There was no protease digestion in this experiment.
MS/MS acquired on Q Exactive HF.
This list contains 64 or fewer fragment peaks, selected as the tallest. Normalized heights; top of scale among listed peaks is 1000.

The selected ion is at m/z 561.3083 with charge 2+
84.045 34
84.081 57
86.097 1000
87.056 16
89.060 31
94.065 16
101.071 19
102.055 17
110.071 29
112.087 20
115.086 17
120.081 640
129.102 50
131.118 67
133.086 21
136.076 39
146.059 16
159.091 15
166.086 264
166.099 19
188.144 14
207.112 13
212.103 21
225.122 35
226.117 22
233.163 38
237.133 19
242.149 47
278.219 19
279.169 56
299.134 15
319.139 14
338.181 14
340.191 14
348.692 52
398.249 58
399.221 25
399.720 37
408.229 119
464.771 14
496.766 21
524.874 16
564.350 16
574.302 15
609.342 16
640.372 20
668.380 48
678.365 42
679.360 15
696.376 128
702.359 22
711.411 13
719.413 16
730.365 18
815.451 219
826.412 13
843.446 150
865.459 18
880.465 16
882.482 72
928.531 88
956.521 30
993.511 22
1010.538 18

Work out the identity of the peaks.
166.086 is y1 | 279.169 is y2 | 880.465 is y7 | 242.149 is b2 | 398.249 is b3 | 609.342 is b5 | 696.376 is b6 | 348.692 is b6^2+ | 843.446 is b7 | 956.521 is b8 | 408.229 is y3-H2O | 225.122 is b2-NH3 | 678.365 is b6-H2O | 826.412 is b7-NH3 | 668.380 is a6 | 815.451 is a7 | 928.531 is a8 | 212.103 is internal-PN | 299.134 is internal-PNS | 84.045 is imm Q-NH3 | 86.097 is imm L/I | 87.056 is imm N | 101.071 is imm Q | 112.087 is imm R-NH3 | 120.081 is imm F

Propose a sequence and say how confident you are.
IQRPNSFLF
Certainty: confident, 99%